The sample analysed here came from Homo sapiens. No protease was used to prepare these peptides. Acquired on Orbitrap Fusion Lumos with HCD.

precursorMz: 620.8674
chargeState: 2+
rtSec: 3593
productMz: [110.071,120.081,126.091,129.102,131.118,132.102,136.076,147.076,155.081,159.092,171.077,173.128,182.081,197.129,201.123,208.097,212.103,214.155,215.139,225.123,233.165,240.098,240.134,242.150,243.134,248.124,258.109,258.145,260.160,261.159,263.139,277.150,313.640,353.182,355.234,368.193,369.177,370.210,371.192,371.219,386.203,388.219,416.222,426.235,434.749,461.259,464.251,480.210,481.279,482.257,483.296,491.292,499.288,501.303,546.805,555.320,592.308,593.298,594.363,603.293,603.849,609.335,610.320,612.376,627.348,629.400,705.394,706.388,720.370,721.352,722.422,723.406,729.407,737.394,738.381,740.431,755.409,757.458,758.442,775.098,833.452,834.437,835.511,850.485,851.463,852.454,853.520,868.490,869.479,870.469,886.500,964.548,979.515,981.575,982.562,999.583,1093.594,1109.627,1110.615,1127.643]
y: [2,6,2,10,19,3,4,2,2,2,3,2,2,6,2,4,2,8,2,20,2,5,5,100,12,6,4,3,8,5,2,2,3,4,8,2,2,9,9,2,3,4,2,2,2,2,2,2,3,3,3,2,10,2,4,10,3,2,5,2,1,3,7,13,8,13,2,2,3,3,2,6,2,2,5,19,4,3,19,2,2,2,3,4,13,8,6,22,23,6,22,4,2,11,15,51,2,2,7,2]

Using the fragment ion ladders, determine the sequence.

The precursor m/z of 620.8674 at charge 2+ translates to a neutral mass of 1239.720 Da.

y series | from C-terminus | start H2O + H+ (19.018):
y1 132.102: +113.084 = L/I
y2 260.160: +128.058 = Q
y3 388.219: +128.059 = Q
y4 501.303: +113.084 = L/I
y5 629.400: +128.097 = K
y6 758.442: +129.042 = E
y7 886.500: +128.058 = Q
y8 999.583: +113.083 = L/I
y9 1127.643: +128.060 = Q
Interval from the last y ion to the full peptide (MH+): 113.08 = L/I

b ions in order from the N-terminus, measured from a proton (1.007):
b2 242.150: +241.143 = a gap that could be L/I + Q
b3 355.234: +113.084 = L/I
b4 483.296: +128.062 = Q
b6 740.431: +257.135 = a gap that could be A + W, or E + K, or R + T
b7 853.520: +113.089 = L/I
b8 981.575: +128.055 = Q
b9 1109.627: +128.052 = Q
Final b -> MH+ less water: 113.09 = L/I

With a calculated mass of 1239.719 Da, IQIQEKLQQL is the matched peptide. The steps do not tell L from I, so the letters chosen there are not shown by the ladders.

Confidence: almost certain, 99%
Annotated peaks:
132.102 → y1
214.155 → a2
225.123 → b2-NH3
240.098 → internal-QE-H2O
240.134 → internal-EK-H2O
242.150 → b2
243.134 → y2-NH3
258.109 → internal-QE
258.145 → internal-EK
260.160 → y2
355.234 → b3
368.193 → internal-QEK-H2O
370.210 → y3-H2O
371.192 → y3-NH3
386.203 → internal-QEK
388.219 → y3
434.749 → y7-H2O²⁺
483.296 → b4
491.292 → b8²⁺
499.288 → internal-IQEK
501.303 → y4
546.805 → b9-NH3²⁺
555.320 → b9²⁺
612.376 → y5-NH3
629.400 → y5
722.422 → b6-H2O
723.406 → b6-NH3
740.431 → b6
758.442 → y6
835.511 → b7-H2O
853.520 → b7
868.490 → y7-H2O
869.479 → y7-NH3
886.500 → y7
964.548 → b8-NH3
981.575 → b8
982.562 → y8-NH3
999.583 → y8
1109.627 → b9
1110.615 → y9-NH3
1127.643 → y9